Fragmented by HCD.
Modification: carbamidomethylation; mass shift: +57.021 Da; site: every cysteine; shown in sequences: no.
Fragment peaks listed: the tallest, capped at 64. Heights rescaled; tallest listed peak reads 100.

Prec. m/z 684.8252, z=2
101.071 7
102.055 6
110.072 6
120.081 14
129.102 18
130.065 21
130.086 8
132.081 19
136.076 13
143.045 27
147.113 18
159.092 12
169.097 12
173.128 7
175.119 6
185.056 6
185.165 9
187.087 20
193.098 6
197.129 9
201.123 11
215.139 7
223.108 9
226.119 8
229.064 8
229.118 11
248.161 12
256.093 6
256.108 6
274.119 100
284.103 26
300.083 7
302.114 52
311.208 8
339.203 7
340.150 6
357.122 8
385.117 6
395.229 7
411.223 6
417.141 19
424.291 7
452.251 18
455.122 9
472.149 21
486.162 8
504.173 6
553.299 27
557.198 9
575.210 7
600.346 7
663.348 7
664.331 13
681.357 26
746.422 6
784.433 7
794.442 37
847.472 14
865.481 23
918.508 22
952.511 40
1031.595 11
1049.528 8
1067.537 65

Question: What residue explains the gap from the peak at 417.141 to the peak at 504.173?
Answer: The separation is 87.032, consistent with serine (S) at residue mass 87.032.

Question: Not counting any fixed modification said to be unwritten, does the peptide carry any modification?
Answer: No.

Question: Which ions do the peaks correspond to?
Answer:
  147.113 y(1)
  248.161 y(2)
  395.229 y(3)
  452.251 y(4)
  553.299 y(5)
  681.357 y(6)
  794.442 y(7)
  865.481 y(8)
  952.511 y(9)
  1067.537 y(10)
  302.114 b(2)
  417.141 b(3)
  504.173 b(4)
  575.210 b(5)
  129.102 y(1)-H2O
  130.086 y(1)-NH3
  663.348 y(6)-H2O
  664.331 y(6)-NH3
  847.472 y(8)-H2O
  1049.528 y(10)-H2O
  284.103 b(2)-H2O
  486.162 b(4)-H2O
  557.198 b(5)-H2O
  274.119 a(2)
  101.071 imm(Q)
  120.081 imm(F)
  159.092 imm(W)

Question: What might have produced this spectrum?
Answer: {"DWDSAIQTGFTK": "confident"}
Probable second peptide in the scan: LGPALATGNVVVMK (2+, m/z 685.40): b(4) 339.203, y(7) 746.422, y(9) 918.508, y(10) 1031.595